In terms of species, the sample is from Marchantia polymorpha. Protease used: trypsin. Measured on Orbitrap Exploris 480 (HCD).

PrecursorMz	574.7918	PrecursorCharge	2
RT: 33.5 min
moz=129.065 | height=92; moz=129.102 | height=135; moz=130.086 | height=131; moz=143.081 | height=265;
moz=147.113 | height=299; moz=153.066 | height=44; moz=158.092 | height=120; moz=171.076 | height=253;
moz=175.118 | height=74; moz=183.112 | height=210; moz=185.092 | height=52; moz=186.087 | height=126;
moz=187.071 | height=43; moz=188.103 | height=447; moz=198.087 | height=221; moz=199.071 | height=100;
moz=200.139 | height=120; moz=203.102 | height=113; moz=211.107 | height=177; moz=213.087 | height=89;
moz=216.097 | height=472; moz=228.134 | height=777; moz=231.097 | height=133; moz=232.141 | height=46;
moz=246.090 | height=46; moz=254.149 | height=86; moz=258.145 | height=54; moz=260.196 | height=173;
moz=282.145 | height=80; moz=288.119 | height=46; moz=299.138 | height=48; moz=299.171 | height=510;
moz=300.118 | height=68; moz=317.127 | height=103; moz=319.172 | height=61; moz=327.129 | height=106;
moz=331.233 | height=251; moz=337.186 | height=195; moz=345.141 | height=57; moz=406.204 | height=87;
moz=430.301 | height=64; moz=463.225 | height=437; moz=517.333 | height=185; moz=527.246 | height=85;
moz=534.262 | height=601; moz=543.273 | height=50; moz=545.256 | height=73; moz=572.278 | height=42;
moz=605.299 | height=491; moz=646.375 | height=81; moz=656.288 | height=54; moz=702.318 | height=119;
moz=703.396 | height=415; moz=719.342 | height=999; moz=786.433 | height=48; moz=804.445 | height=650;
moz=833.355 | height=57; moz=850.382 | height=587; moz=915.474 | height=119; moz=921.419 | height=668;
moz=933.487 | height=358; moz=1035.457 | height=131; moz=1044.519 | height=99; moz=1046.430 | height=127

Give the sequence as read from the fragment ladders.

Precursor at m/z 574.7918 and 2+, hence neutral mass 1147.569 Da.

y-ion series, C-terminus onward, starting at 19.018 (water plus a proton):
y1 147.113: +128.095 = K
y2 260.196: +113.083 = L/I
y3 331.233: +71.037 = A
y4 430.301: +99.068 = V
y5 517.333: +87.032 = S
y6 646.375: +129.042 = E
y7 703.396: +57.021 = G
y8 804.445: +101.049 = T
y9 933.487: +129.042 = E
From: last y ion; to: whole peptide (MH+); difference: 215.09 = possibly N + T, or Q + S

b ions: N-terminus first, starting mass one proton (1.007):
b2 216.097: +215.090 = possibly N + T, or Q + S
b3 345.141: +129.044 = E

Putting the steps together: (215.090 Da)ETGESVALK. This is not a full sequence. Read L as L or I.

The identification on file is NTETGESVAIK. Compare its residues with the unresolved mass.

NT weighs 215.091, for the gap of 215.090.
Total: 1147.572 Da calculated, 1147.569 Da from the precursor.

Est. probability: 99%
Peak annotations:
- 147.113: y1+
- 260.196: y2+
- 331.233: y3+
- 430.301: y4+
- 517.333: y5+
- 646.375: y6+
- 703.396: y7+
- 804.445: y8+
- 933.487: y9+
- 216.097: b2+
- 345.141: b3+
- 129.102: y1-H2O+
- 130.086: y1-NH3+
- 786.433: y8-H2O+
- 915.474: y9-H2O+
- 198.087: b2-H2O+
- 199.071: b2-NH3+
- 327.129: b3-H2O+
- 188.103: a2+
- 258.145: internal SVA
- 288.119: internal ETG
Looks chimeric with: LNAMNAAGSSGR (2+, m/z 574.77): y1+ 175.118, b2+ 228.134, y2+ 232.141, b3+ 299.171, y3+ 319.172, y4+ 406.204, y5+ 463.225, y6+ 534.262, y7+ 605.299, y8+ 719.342, y9+ 850.382, y10+ 921.419, y11+ 1035.457